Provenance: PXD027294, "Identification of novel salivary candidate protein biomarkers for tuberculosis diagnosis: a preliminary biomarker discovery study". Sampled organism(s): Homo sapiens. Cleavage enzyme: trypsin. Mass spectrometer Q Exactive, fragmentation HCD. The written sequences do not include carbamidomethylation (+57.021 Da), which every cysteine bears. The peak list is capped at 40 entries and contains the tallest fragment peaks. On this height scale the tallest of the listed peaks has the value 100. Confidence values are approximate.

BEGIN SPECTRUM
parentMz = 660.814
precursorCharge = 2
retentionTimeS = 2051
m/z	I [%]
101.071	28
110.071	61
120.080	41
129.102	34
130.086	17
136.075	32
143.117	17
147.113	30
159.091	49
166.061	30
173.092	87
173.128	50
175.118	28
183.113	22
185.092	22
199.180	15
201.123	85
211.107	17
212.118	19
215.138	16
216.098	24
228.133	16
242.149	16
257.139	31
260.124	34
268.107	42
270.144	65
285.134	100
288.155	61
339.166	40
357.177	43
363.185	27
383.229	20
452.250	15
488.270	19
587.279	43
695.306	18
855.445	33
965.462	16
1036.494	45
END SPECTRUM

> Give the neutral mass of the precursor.
Neutral mass: 1319.613 Da; formula: (m/z − 1.00728) × 2.

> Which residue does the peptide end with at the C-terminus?
Lysine, written K.

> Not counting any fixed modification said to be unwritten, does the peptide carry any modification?
No, none to report.

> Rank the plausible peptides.
FHADICTLSEK
Certainty: almost certain, 99%

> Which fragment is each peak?
H immonium at 110.07, F immonium at 120.08, y1-H2O at 129.10, y1-NH3 at 130.09, y1 at 147.11, a2 at 257.14, b2 at 285.13, y3 at 363.19, y10 2+ at 587.28, y8 at 965.46, y9 at 1036.49

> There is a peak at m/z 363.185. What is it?
Assignment for m/z 363.185: y3, i.e. the last 3 residues (SEK), charge 1+.

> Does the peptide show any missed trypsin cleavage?
Zero.